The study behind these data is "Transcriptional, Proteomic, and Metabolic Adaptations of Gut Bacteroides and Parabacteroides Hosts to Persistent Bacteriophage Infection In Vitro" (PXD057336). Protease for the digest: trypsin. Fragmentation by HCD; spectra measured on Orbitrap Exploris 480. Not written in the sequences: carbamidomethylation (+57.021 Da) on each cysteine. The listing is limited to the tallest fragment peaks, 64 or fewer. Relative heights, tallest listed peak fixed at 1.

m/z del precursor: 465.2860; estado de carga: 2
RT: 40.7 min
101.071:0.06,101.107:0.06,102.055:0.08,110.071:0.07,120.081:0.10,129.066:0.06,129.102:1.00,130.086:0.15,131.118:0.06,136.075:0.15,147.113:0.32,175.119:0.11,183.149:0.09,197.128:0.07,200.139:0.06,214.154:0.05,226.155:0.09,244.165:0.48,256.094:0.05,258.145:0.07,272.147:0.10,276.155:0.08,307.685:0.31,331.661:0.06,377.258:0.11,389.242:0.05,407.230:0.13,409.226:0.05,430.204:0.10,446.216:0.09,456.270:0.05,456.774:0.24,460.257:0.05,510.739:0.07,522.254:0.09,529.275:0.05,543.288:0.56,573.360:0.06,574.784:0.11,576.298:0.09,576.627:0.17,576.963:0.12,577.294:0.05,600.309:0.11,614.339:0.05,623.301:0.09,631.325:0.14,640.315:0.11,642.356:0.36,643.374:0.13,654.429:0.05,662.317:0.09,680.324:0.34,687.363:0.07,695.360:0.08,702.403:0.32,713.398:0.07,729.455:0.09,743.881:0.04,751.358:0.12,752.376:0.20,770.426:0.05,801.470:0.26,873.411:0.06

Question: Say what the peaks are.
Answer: 129.102 is y1-H2O; 702.403 is y6; 147.113 is y1; 801.470 is y7; 456.774 is parent-NH3++; 130.086 is y1-NH3; 102.055 is immonium E; 276.155 is y2; 258.145 is y2-H2O; 573.360 is y5; 101.107 is a1; 389.242 is y3

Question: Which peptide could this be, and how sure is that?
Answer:
- KVEALLEK (prob. 99%)
Looks chimeric with: ITRGDVAGTDYPK (3+), giving 244.165 is y2; 407.230 is y3; 522.254 is y4; 543.288 is b5; 623.301 is y5; 642.356 is b6; 680.324 is y6; 713.398 is b7; 751.358 is y7